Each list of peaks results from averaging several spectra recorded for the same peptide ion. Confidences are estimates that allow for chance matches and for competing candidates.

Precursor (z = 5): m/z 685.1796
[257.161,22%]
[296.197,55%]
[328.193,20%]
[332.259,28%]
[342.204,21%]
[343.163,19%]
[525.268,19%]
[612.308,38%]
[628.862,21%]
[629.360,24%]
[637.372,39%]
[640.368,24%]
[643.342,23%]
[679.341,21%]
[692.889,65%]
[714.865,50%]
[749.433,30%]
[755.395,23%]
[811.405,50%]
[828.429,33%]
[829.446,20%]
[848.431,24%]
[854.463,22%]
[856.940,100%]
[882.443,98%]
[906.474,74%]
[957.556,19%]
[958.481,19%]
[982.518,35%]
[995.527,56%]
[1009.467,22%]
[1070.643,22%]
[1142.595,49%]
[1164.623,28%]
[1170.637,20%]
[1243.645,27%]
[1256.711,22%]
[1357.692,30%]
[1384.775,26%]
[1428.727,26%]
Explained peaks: 612.31 is y6+, 811.41 is y8+, 882.44 is y9+, 995.53 is y10+, 1142.60 is y11+, 1243.65 is y12+, 1357.69 is y13+, 679.34 is y13++, 1428.73 is y14+, 714.87 is y14++, 828.43 is y17++, 856.94 is y18++, 906.47 is y19++, 957.56 is b9+, 1070.64 is b10+, 1256.71 is b12+, 628.86 is b12++, 1384.78 is b13+, 692.89 is b13++, 749.43 is b14++, 848.43 is y18-NH3++, 296.20 is b3-H2O+, 629.36 is b12++ 13C
Candidate: LTVLDSLSKIADQLIVGGGIANTFIAAQGHDVGK
Estimated confidence: 99%
Other candidates: none in contention
Modified residues: none
Elemental formula: C152H253N41O48

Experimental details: The sample was taken from Escherichia coli. The peptide ions were fragmented by HCD.